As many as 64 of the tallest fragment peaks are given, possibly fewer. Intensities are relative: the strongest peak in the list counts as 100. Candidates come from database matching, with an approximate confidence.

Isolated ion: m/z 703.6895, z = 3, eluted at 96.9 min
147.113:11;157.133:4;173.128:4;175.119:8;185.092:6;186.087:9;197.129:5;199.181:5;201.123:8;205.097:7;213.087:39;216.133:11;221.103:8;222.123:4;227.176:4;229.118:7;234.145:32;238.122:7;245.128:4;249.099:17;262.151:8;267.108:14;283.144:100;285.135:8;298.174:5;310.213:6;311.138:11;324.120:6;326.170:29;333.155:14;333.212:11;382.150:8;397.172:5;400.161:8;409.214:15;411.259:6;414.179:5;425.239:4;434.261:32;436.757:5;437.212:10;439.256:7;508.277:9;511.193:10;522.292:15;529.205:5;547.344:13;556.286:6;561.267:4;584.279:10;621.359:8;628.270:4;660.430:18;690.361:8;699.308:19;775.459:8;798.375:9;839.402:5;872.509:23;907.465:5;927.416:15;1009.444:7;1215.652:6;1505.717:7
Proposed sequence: YFGIEHFDVEPDLITVSK
Match confidence: confident
PTMs: none | Elemental formula: C99H145N21O30 | Theoretical neutral mass: 2108.0466 Da | Precursor error: +0.0 ppm | Intensity explained: 48% | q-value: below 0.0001 | Protein: (S)-3-amino-2-methylpropionate transaminase (gabT, A0A0B6ASF7) | Location: 271-288 | Taxon: Priestia megaterium
What each peak is:
147.113:11 = y1;157.133:4 = ?;173.128:4 = ?;175.119:8 = ?;185.092:6 = ?;186.087:9 = ?;197.129:5 = ?;199.181:5 = ?;201.123:8 = ?;205.097:7 = ?;213.087:39 = ?;216.133:11 = y2-18;221.103:8 = ?;222.123:4 = ?;227.176:4 = ?;229.118:7 = ?;234.145:32 = y2;238.122:7 = ?;245.128:4 = ?;249.099:17 = ?;262.151:8 = ?;267.108:14 = ?;283.144:100 = a2;285.135:8 = ?;298.174:5 = ?;310.213:6 = ?;311.138:11 = b2;324.120:6 = ?;326.170:29 = int. VEP;333.155:14 = ?;333.212:11 = y3;382.150:8 = ?;397.172:5 = ?;400.161:8 = int. HFD;409.214:15 = ?;411.259:6 = ?;414.179:5 = int. EHF;425.239:4 = ?;434.261:32 = y4;436.757:5 = y8^2+;437.212:10 = int. GIEH;439.256:7 = int. PDLI;508.277:9 = ?;511.193:10 = ?;522.292:15 = ?;529.205:5 = int. EHFD;547.344:13 = y5;556.286:6 = ?;561.267:4 = ?;584.279:10 = ?;621.359:8 = ?;628.270:4 = ?;660.430:18 = y6;690.361:8 = ?;699.308:19 = ?;775.459:8 = y7;798.375:9 = ?;839.402:5 = ?;872.509:23 = y8;907.465:5 = ?;927.416:15 = ?;1009.444:7 = b8;1215.652:6 = y11;1505.717:7 = ?

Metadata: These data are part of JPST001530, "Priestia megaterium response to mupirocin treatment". The sample derives from Priestia megaterium NBRC 15308 = ATCC 14581. Sample conditions: strain: NBRC 15308 (ATCC 14581). Peptides were produced with trypsin as the protease. These spectra were measured on Q Exactive.